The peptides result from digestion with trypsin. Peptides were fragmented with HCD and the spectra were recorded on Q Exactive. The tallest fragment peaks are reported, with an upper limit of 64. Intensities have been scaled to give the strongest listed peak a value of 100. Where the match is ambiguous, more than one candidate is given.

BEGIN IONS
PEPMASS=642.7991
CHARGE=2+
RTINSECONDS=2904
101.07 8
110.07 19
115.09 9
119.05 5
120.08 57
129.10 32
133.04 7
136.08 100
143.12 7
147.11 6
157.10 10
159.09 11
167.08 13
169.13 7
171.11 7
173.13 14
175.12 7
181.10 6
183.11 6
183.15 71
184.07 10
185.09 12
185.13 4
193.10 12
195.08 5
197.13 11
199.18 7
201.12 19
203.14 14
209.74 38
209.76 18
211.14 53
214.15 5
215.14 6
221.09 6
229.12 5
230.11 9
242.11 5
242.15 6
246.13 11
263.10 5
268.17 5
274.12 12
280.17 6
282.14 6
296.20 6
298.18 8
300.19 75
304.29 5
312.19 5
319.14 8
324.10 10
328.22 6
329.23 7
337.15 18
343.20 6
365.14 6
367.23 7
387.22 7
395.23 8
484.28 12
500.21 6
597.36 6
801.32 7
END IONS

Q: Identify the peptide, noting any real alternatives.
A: GSGYYC[Carbamidomethyl]LPSPLA (confident)

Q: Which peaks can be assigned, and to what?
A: immonium C(cam) (133.04) | immonium Y (136.08) | b3-H2O (184.07) | y2-H2O (185.13) | y2 (203.14) | LPS-H2O internal (280.17) | PSP internal (282.14) | LPS internal (298.18) | y3 (300.19) | a4 (337.15) | b4 (365.14) | y4 (387.22) | LPSP internal (395.23) | y5 (484.28) | y6 (597.36) | b7 (801.32)

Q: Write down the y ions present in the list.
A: y2, y3, y4, y5 and y6.

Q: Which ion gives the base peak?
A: m/z 136.08 is labelled immonium Y, which refers to the immonium ion of tyrosine.

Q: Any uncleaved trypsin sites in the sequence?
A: No site was missed.

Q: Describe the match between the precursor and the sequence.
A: Taking 642.8001 as the calculated m/z, the error equals -1.5 ppm.